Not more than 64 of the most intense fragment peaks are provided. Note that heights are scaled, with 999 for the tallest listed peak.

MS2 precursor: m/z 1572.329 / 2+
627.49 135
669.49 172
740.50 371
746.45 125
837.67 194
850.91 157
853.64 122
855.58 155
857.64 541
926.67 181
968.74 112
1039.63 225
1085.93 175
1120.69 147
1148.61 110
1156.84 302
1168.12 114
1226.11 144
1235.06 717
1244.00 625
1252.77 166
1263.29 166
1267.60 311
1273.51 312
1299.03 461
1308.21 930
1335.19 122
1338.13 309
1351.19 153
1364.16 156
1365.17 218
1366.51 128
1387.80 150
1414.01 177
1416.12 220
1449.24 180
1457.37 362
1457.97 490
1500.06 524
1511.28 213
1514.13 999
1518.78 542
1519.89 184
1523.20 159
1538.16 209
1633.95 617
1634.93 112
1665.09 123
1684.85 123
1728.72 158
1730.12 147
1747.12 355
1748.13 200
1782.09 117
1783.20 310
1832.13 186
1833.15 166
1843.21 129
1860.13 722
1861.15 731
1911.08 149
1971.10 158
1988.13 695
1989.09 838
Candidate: LSLGVENYEDIERDIIQALDKAQIGEIV (confidence 99%)
Molecular formula: C138H227N35O48; Calculated mass: 3142.6398 Da; Intensity explained: 50%; Protein match: homocysteine desulfhydrase (NWMN_0351, A0A0H3KEB2); Measured neutral mass: 3142.643 Da; Stretches of unproven order: L1-L3, G4-V5, N7-D10, A18-D20, K21-A22, Q23-E26
Assigned peaks:
857.64,y8
1120.69,b10
1156.84,y11
1244.00,b22 2+
1273.51,y22 2+
1338.13,y23 2+
1416.12,y25 2+
1457.37,b26 2+
1514.13,b27 2+
1518.78,b13
1519.89,b13 isotope
1633.95,b14
1634.93,b14 isotope
1747.12,b15
1748.13,b15 isotope
1782.09,y16
1832.13,a16
1860.13,b16
1861.15,b16 isotope
1911.08,y17
1971.10,b17-NH3
1988.13,b17
1989.09,b17 isotope

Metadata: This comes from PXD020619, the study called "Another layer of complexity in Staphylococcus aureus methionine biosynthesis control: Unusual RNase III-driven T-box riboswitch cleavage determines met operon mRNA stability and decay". The biological material was derived from Staphylococcus aureus subsp. aureus str. Newman. The sample: strain: Newman; material: cells; medium: chemically defined medium without methionine; treatment: methionine addition after methionine deprivation; dose: 10 mM methionine. The protease here was trypsin. Fragments were measured at unit resolution, so match them within 0.5 m/z.